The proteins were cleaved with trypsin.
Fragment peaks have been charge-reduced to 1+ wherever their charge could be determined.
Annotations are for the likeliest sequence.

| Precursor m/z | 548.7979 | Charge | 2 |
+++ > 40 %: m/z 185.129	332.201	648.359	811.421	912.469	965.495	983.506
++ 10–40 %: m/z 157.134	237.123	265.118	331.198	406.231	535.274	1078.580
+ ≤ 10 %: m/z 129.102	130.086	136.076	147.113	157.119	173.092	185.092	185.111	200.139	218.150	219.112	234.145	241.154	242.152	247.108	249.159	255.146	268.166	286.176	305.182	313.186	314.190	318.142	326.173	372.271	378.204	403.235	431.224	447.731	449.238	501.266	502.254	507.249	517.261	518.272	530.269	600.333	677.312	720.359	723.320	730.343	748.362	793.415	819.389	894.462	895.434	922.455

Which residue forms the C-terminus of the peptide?
K (lysine).

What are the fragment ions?
147.113: y1
218.150: y2
305.182: y3
406.231: y4
535.274: y5
648.359: y6
811.421: y7
912.469: y8
983.506: y9
185.129: b2
286.176: b3
449.238: b4
129.102: y1-H2O
130.086: y1-NH3
200.139: y2-H2O
517.261: y5-H2O
793.415: y7-H2O
894.462: y8-H2O
895.434: y8-NH3
447.731: y8-H2O²⁺
965.495: y9-H2O
268.166: b3-H2O
157.134: a2
173.092: int(AT)
237.123: int(TY-CO)
247.108: int(TY-H2O)
265.118: int(TY)
378.204: int(TYI)
507.249: int(TYIE)
136.076: imm. Y

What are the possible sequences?
IATYIETSAK 99%

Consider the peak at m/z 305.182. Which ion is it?
That's y3 at m/z 305.182, in other words the last 3 residues (SAK), charge 1+.

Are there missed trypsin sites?
No, none.